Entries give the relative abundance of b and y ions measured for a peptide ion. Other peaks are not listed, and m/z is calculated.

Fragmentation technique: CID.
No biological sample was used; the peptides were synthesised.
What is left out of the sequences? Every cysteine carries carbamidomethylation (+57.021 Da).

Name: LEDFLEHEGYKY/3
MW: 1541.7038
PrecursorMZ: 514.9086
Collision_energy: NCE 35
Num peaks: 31
182.0812 1 y1
237.1234 1 y3²⁺
243.1339 10 b2
310.1761 1 y2
330.1554 1 y5²⁺
358.1609 2 b3
398.6848 2 y6²⁺
442.7111 1 b7²⁺
463.2061 1 y7²⁺
473.2395 1 y3
505.2293 1 b4
507.2324 1 b8²⁺
519.7482 1 y8²⁺
530.2609 1 y4
535.7431 1 b9²⁺
593.2824 5 y9²⁺
617.2748 1 b10²⁺
618.3134 1 b5
650.7958 100 y10²⁺
659.3035 1 y5
681.3223 1 b11²⁺
715.3171 14 y11²⁺
747.3560 1 b6
796.3624 1 y6
884.4149 1 b7
925.4050 1 y7
1013.4575 1 b8
1038.4891 1 y8
1070.4789 1 b9
1185.5575 1 y9
1233.5422 1 b10

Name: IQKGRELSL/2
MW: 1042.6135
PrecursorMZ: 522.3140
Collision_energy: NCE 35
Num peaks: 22
214.1368 2 b4²⁺
219.1339 7 y2
242.1499 33 b2
292.1874 1 b5²⁺
309.1845 1 y5²⁺
332.2180 1 y3
356.7086 2 b6²⁺
370.2449 2 b3
401.7427 42 y7²⁺
413.2507 22 b7²⁺
427.2664 1 b4
456.7667 52 b8²⁺
461.2606 2 y4
465.7720 75 y8²⁺
583.3674 3 b5
617.3617 2 y5
674.3832 51 y6
712.4100 5 b6
802.4781 100 y7
825.4941 14 b7
912.5261 2 b8
930.5367 4 y8

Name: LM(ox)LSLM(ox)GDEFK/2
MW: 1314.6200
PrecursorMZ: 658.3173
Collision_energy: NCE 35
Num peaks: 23
261.1267 22 b2
294.1812 6 y2
298.1397 1 y5²⁺
371.6574 1 y6²⁺
374.2108 12 b3
423.2238 5 y3
428.1995 1 y7²⁺
461.2428 6 b4
528.2575 5 y9²⁺
538.2507 2 y4
574.3269 4 b5
595.2722 22 y5
601.7752 19 y10²⁺
721.3623 5 b6
742.3076 22 y6
778.3838 1 b7
855.3917 22 y7
893.4107 5 b8
942.4237 54 y8
1022.4533 6 b9
1055.5078 100 y9
1169.5217 4 b10
1202.5432 2 y10

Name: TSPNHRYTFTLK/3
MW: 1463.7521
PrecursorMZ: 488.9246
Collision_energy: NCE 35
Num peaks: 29
147.1128 1 y1
189.0870 10 b2
254.6601 1 y4²⁺
260.1969 1 y2
269.1244 1 b5²⁺
286.1397 1 b3
305.1840 1 y5²⁺
347.1750 1 b6²⁺
361.2445 1 y3
386.7156 1 y6²⁺
400.1827 1 b4
428.7067 1 b7²⁺
464.7662 1 y7²⁺
479.2305 4 b8²⁺
508.3130 1 y4
533.2957 3 y8²⁺
537.2416 1 b5
552.7647 1 b9²⁺
590.3171 3 y9²⁺
603.2885 2 b10²⁺
609.3607 1 y5
638.8435 100 y10²⁺
659.8306 4 b11²⁺
682.3595 5 y11²⁺
693.3427 1 b6
772.4240 1 y6
856.4060 1 b7
928.5251 1 y7
957.4537 1 b8

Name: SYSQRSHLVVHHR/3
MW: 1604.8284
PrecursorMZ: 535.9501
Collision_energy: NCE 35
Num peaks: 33
175.1190 12 y1
225.1220 4 y3²⁺
251.1026 2 b2
274.6562 8 y4²⁺
312.1779 8 y2
324.1904 7 y5²⁺
338.1347 4 b3
355.1668 4 b6²⁺
380.7325 16 y6²⁺
423.6963 26 b7²⁺
449.2368 28 y3
449.2619 28 y7²⁺
466.1932 33 b4
480.2383 64 b8²⁺
529.7725 100 b9²⁺
548.3052 46 y4
570.8285 8 y9²⁺
579.3067 11 b10²⁺
622.2944 3 b5
634.8578 5 y10²⁺
647.3736 50 y5
678.3738 55 y11²⁺
709.3264 3 b6
716.3657 22 b12²⁺
760.4576 15 y6
846.3853 15 b7
897.5166 1 y7
959.4694 4 b8
984.5486 1 y8
1058.5377 2 b9
1140.6497 1 y9
1157.6062 1 b10
1294.6650 1 b11

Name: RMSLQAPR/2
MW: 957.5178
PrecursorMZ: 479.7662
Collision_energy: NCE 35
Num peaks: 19
175.1190 5 y1
236.1373 1 y4²⁺
272.1717 5 y2
288.1489 1 b2
308.6654 1 b5²⁺
336.1954 1 y6²⁺
343.2088 3 y3
344.1840 1 b6²⁺
375.1809 2 b3
392.7104 1 b7²⁺
401.7156 1 y7²⁺
471.2674 100 y4
488.2650 2 b4
584.3515 4 y5
616.3235 13 b5
671.3835 21 y6
687.3607 31 b6
784.4134 5 b7
802.4240 24 y7

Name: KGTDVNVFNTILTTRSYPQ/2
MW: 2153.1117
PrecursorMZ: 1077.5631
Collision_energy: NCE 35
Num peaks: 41
402.1983 16 b4
407.1925 4 y3
488.2484 1 b9²⁺
494.2245 1 y4
501.2667 10 b5
590.3220 1 y10²⁺
595.3142 1 b11²⁺
615.3097 7 b6
647.3435 2 y11²⁺
650.3256 17 y5
702.3801 1 b13²⁺
714.3781 21 b7
751.3734 28 y6
770.4119 1 y13²⁺
827.4334 3 y14²⁺
830.9545 15 b15²⁺
852.4210 67 y7
861.4465 17 b8
874.4705 8 b16²⁺
934.4811 3 y16²⁺
956.0021 97 b17²⁺
965.5051 74 y8
975.4894 11 b9
1004.5286 24 b18²⁺
1013.5156 15 y18²⁺
1078.5891 1 y9
1179.6368 34 y10
1189.6212 23 b11
1293.6797 49 y11
1302.7052 22 b12
1403.7529 8 b13
1440.7482 100 y12
1504.8005 5 b14
1539.8165 22 y13
1653.8595 31 y14
1660.9017 3 b15
1747.9337 2 b16
1752.9279 31 y15
1867.9548 4 y16
1910.9971 14 b17
1969.0026 1 y17

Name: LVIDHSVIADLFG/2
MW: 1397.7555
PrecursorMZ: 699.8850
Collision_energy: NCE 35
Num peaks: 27
213.1598 1 b2
223.1077 9 y2
326.2438 1 b3
336.1918 3 y3
439.2607 1 b8²⁺
441.2708 1 b4
451.2187 7 y4
522.2559 11 y5
532.2928 19 b10²⁺
537.2667 1 y10²⁺
588.8348 58 b11²⁺
593.8088 3 y11²⁺
635.3399 11 y6
643.3430 4 y12²⁺
662.3690 100 b12²⁺
665.3617 3 b6
734.4083 1 y7
764.4301 11 b7
821.4404 1 y8
877.5142 27 b8
948.5513 24 b9
958.4993 1 y9
1063.5782 21 b10
1073.5262 1 y10
1176.6624 42 b11
1186.6102 1 y11
1285.6787 1 y12

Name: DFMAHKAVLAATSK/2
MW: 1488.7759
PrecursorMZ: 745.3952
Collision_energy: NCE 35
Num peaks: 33
234.1448 5 y2
263.1026 7 b2
335.1925 9 y3
345.2133 1 y7²⁺
394.1431 8 b3
401.1892 1 b7²⁺
406.2296 10 y4
465.1802 5 b4
477.2667 12 y5
513.3087 21 y10²⁺
542.7841 6 b10²⁺
548.8273 22 y11²⁺
578.3026 3 b11²⁺
590.3508 31 y6
602.2391 28 b5
614.3475 37 y12²⁺
628.8264 2 b12²⁺
672.3425 11 b13²⁺
687.8818 100 y13²⁺
689.4192 20 y7
730.3341 31 b6
760.4564 66 y8
801.3712 12 b7
888.5513 49 y9
900.4396 20 b8
1013.5237 13 b9
1025.6102 39 y10
1084.5608 20 b10
1096.6473 18 y11
1155.5979 19 b11
1227.6877 3 y12
1256.6456 12 b12
1343.6776 6 b13

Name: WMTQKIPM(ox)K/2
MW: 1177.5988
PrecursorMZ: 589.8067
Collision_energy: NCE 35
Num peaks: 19
294.1482 5 y2
318.1271 15 b2
338.1678 1 b5²⁺
391.2010 100 y3
419.1747 9 b3
431.2468 39 y7²⁺
443.2362 2 b7²⁺
496.7670 11 y8²⁺
504.2850 29 y4
516.7539 10 b8²⁺
547.2333 10 b4
632.3800 18 y5
675.3283 20 b5
760.4386 14 y6
788.4124 98 b6
861.4863 82 y7
885.4651 5 b7
992.5267 7 y8
1032.5005 9 b8